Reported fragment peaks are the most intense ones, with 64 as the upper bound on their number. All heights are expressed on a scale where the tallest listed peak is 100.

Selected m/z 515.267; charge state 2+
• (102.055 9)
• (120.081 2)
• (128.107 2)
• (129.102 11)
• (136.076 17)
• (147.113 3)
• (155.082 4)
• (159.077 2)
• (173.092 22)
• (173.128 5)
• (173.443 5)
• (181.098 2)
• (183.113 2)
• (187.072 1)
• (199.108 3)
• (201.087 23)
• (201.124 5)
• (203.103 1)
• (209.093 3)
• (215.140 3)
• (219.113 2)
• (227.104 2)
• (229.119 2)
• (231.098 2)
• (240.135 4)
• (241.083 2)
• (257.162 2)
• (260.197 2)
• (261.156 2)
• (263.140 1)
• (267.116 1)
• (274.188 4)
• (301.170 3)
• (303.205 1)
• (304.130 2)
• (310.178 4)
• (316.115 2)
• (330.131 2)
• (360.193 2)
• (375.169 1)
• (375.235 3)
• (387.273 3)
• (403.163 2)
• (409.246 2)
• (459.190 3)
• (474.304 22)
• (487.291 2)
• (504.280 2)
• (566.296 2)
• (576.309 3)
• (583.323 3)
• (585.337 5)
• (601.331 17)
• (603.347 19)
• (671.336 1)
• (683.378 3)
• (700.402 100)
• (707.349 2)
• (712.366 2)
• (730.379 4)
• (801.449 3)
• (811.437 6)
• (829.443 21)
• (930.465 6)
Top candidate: AEEPESLRV, near certain
Formula: C43H72N12O17; Bonds covered: 6 of 8; From protein: Nik-related protein kinase (NRK, Q7Z2Y5); Precursor neutral mass: 1028.519 Da
Explained peaks: 102.055 is Imm-E, 173.092 is a2, 173.128 is int(SL-CO), 183.113 is int(SL-H2O), 199.108 is int(EP-CO), 201.087 is b2, 201.124 is int(SL), 209.093 is int(EP-H2O), 227.104 is int(EP), 257.162 is y2-NH3, 274.188 is y2, 330.131 is b3, 387.273 is y3, 474.304 is y4, 583.323 is int(PESLR), 585.337 is y5-H2O, 603.347 is y5, 683.378 is y6-NH3, 700.402 is y6, 811.437 is y7-H2O, 829.443 is y7

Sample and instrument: organism=Homo sapiens. Enzyme field: none; sample not digested. The spectra were recorded on Orbitrap Fusion.